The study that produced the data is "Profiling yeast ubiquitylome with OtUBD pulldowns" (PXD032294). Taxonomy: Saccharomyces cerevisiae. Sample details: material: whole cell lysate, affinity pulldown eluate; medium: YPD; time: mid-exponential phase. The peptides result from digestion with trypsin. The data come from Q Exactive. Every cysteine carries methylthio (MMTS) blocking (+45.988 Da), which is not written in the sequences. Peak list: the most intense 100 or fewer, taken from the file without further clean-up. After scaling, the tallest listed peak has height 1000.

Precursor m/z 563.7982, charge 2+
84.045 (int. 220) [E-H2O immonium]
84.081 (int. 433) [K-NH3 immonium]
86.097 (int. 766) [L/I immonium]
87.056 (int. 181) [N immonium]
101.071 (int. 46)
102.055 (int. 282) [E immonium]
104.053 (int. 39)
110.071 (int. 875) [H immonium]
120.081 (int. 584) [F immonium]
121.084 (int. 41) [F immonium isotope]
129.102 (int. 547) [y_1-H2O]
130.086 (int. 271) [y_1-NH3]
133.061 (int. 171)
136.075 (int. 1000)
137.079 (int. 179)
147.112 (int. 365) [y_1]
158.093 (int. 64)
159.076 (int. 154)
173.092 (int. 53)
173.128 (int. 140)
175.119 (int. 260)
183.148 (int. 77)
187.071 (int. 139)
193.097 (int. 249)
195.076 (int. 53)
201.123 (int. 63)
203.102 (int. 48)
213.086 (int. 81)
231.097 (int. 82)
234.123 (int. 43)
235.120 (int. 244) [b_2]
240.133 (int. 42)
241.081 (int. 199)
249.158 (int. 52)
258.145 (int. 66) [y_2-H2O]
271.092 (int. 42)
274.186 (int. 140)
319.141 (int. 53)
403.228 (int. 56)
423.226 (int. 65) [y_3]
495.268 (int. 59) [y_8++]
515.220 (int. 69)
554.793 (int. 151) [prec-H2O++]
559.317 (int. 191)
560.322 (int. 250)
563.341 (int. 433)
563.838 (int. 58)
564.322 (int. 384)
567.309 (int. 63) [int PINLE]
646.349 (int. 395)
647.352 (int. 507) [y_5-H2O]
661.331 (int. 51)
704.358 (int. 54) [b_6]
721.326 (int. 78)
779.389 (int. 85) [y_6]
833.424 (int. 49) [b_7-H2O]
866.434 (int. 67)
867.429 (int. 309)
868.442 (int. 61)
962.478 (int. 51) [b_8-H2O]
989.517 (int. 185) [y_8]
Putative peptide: HPINLEFEK
Estimated probability: 95%
Molecular formula: C52H79N13O15 | Bonds covered: 5 of 8 | Species: Saccharomyces cerevisiae | Measured neutral mass: 1125.582 Da | Order not fixed by the main ion series: N4-E6, F7-E8